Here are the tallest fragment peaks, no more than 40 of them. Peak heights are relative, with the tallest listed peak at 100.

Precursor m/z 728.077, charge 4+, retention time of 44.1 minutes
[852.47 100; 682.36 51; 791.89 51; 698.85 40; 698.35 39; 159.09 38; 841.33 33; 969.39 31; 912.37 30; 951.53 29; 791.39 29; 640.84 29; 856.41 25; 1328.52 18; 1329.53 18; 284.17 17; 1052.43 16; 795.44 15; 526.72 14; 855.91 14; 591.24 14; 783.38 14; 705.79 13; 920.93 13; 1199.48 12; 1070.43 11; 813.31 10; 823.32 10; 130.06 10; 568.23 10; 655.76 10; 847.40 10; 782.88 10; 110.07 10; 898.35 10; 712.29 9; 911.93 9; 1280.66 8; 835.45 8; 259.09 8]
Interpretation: VEDHSGSEAGTEEWDGGSQVGLGNNLHK
Confidence: high
Modified residues: none | Formula: C120H181N37O48 | Share of listed intensity explained: 92% | Precursor neutral mass: 2908.279 Da | Residues whose order the peaks leave open: V1-S5, G6-S7, G16-Q19, G23-L26, H27-K28
Peaks accounted for: 284.17: y(2) | 682.36: y(6) | 795.44: y(7) | 852.47: y(8) | 951.53: y(9) | 1280.66: y(13) | 640.84: y(13)^2+ | 698.35: y(14)^2+ | 791.39: y(15)^2+ | 855.91: y(16)^2+ | 568.23: b(5) | 712.29: b(7) | 841.33: b(8) | 912.37: b(9) | 969.39: b(10) | 1070.43: b(11) | 1199.48: b(12) | 1328.52: b(13) | 835.45: y(8)-NH3 | 782.88: y(15)-NH3^2+ | 847.40: y(16)-NH3^2+ | 823.32: b(8)-H2O | 1052.43: b(11)-H2O | 526.72: b(11)-H2O^2+ | 591.24: b(12)-H2O^2+ | 655.76: b(13)-H2O^2+ | 259.09: int. EE | 110.07: H immonium | 159.09: W immonium | 698.85: y(14)^2+ M+1 | 783.38: y(15)-NH3^2+ M+1 | 791.89: y(15)^2+ M+1 | 856.41: y(16)^2+ M+1 | 1329.53: b(13) M+1

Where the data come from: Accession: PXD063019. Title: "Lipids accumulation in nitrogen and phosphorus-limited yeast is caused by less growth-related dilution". Organisms in this study: Yarrowia lipolytica and Rhodotorula toruloides. Conditions of this sample: strain: IFO0880; material: cells; method: label-free data-dependent acquisition, Orbitrap Fusion Lumos. Enzyme: trypsin. Acquired with HCD fragmentation.